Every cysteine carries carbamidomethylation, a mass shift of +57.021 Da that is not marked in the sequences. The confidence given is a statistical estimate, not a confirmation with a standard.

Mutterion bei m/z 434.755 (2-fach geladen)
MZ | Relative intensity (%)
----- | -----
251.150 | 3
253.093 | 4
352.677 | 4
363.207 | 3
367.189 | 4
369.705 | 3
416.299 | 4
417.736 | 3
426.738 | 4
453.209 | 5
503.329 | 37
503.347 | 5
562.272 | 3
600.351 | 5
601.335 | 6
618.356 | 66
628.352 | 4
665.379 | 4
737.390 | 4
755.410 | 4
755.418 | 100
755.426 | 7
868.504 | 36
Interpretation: IHDSLKR, probability 98%
Modifications: none | Chemical formula: C37H65N13O11 | Theoretical neutral mass: 867.4926 Da | Intensity explained: 84% | Backbone bonds with an ion: 4 of 6 | Measured neutral mass: 867.495 Da | Residues the ladder does not order: L5-R7
Fragment assignments: 251.150: b2 | 253.093: internal HD | 416.299: y3 | 453.209: b4 | 503.329: y4 | 600.351: y5-H2O | 601.335: y5-NH3 | 618.356: y5 | 755.418: y6 | 868.504: prec

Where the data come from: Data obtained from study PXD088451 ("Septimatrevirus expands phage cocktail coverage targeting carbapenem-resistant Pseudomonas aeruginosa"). Digestion of the proteins employed trypsin. Spectra from timsTOF HT.